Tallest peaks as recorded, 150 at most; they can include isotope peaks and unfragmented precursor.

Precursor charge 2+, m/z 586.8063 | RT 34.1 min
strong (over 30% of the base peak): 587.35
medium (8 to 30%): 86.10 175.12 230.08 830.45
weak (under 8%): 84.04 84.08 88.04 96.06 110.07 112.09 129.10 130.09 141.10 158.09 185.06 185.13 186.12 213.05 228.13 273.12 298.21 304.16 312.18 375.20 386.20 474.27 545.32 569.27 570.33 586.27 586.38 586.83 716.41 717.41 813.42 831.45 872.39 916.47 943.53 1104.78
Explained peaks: 84.04: imm E-H2O | 86.10: imm L/I | 88.04: a1 | 112.09: imm R-NH3 | 158.09: y1-NH3 | 175.12: y1 | 213.05: b2-NH3 | 228.13: internal NI | 230.08: b2 | 304.16: y2 | 375.20: y3 | 474.27: y4 | 716.41: y5 | 717.41: y5 13C | 813.42: y6-NH3 | 830.45: y6 | 831.45: y6 13C | 943.53: y7
Putative peptide: DNINK[GG]VAER (prob. 90%)
Mods: a diglycine remnant of ubiquitin on K5
Formula: C47H81N17O18
Calculated monoisotopic mass: 1171.5945 Da
Precursor mass error: +3.0 ppm
Matched intensity: 36%
Backbone bonds with an ion: 7 of 8
Precursor neutral mass: 1171.598 Da

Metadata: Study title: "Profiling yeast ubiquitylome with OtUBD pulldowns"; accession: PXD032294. This sample is of Saccharomyces cerevisiae origin. Sample details: material: whole cell lysate, affinity pulldown eluate; medium: YPD; time: mid-exponential phase. Proteins were digested with trypsin. Acquired on Q Exactive.